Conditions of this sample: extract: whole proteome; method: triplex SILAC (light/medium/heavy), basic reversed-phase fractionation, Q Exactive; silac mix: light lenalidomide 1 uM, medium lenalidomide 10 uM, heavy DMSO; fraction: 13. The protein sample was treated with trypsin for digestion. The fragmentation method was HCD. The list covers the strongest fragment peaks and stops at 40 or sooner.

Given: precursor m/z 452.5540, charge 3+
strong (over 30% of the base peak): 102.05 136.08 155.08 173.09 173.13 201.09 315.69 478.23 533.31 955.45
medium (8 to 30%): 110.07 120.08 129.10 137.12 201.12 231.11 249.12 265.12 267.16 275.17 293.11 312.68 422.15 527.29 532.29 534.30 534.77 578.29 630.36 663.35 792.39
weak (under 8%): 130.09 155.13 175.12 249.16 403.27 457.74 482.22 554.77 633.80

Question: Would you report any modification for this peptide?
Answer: Negative.

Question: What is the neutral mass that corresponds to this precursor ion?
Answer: From (m/z − 1.00728) × 3 we get 1354.640 Da.

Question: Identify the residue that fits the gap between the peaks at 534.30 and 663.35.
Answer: The residue matching the gap of 129.05 is glutamate (E), residue mass 129.04.

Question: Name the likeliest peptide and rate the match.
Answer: AESIYEEMKQK [99%]

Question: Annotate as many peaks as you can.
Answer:
275.17: y2 +QK
403.27: y3 +K
534.30: y4 +M
663.35: y5 +E
792.39: y6 +E
955.45: y7 +Y
478.23: y7^2+
534.77: y8^2+ +I
578.29: y9^2+ +S
201.09: b2 +AE
129.10: y1-18
130.09: y1-17
633.80: y10-18^2+
173.09: a2
173.13: int. SI-28
201.12: int. SI
265.12: int. YE-28
293.11: int. YE
422.15: int. YEE
102.05: imm(E)
136.08: imm(Y)

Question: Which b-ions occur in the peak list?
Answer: b2.

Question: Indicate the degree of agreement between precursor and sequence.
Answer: Calc. m/z 452.5552, error -2.7 ppm.

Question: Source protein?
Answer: Trafficking protein particle complex subunit 8 (TRAPPC8, Q9Y2L5), residues 207 to 217.

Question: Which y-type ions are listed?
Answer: y2, y3, y4, y5, y6, y7, y8 and y9.